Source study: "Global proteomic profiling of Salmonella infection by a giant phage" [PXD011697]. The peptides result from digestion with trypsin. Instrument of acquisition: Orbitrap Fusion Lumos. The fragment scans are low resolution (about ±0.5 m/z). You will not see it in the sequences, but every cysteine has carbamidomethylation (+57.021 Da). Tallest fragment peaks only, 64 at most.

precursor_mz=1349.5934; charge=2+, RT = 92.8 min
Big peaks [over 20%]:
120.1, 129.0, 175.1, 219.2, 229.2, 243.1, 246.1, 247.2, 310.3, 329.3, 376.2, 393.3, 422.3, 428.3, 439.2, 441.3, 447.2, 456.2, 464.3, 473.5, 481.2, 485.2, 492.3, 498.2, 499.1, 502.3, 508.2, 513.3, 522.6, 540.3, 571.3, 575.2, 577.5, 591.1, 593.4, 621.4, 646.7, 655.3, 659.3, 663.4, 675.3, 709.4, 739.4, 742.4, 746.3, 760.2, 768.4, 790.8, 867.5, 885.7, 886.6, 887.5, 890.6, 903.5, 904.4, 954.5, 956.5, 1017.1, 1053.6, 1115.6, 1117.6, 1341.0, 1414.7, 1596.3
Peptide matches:
#1 FVEAMNDDFNTPEAYSVLFDM[Oxidation]AR, firm
PTMs: oxidation on M21
Formula: C119H172N28O40S2
Calculated monoisotopic mass: 2697.1727 Da
Error: -0.2 ppm
Intensity explained: 39%
Bond coverage: 14 of 22
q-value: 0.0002
Observed mass: 2697.172 Da
Order not shown by the fragments: F1-V2, M5-T11, E13-A14
Ions assigned:
ion	m/z
y1	175.1
a2	219.2
b2-H2O or y2-NH3	229.2
y2	246.1
b2	247.2
b3	376.2
y3	393.3
b4	447.2
y4	508.2
y5	655.3
y11(2+)	659.3
b6-NH3	675.3
y6	768.4
y7	867.5
y8	954.5
y9	1117.6
prec-H2O(2+)	1341.0
y12	1414.7